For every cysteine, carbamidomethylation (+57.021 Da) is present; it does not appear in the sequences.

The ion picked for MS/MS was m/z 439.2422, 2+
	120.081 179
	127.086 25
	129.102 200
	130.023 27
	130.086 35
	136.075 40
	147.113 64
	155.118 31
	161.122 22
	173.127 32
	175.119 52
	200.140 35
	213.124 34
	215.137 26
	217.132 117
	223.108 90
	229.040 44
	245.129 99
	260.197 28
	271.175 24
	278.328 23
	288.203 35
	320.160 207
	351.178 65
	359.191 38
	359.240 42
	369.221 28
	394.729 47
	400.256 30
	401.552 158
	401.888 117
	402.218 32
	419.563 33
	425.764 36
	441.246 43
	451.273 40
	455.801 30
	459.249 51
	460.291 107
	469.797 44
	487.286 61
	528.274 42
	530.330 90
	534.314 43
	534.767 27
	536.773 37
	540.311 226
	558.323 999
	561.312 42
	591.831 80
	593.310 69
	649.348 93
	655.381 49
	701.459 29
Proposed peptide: KATVSAPFG
ID confidence: very high
Modifications: none
Elemental formula: C40H64N10O12
Error: -0.8 ppm
Bond coverage: 5 of 8
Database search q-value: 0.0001
Order not fixed by the main ion series: K1-A2, T3-V4, F8-G9
Peak identities: b6 (558.323), b6-H2O (540.311), y3 (320.160), imm. F (120.081), PF-CO internal (217.132), PF internal (245.129), a6 (530.330), y2 (223.108), b5 (487.286), b7 (655.381), ATVS internal (359.191), b2 (200.140), b4 (400.256)

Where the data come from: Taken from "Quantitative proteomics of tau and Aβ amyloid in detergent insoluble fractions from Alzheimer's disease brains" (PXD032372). The specimen is from Homo sapiens. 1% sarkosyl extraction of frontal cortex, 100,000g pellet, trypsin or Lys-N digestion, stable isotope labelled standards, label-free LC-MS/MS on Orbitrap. Sample conditions: material: frontal cortex; clinical group: Alzheimer's disease. The proteins were cleaved with Lys-N. Mass spectrometer Orbitrap Eclipse, fragmentation HCD.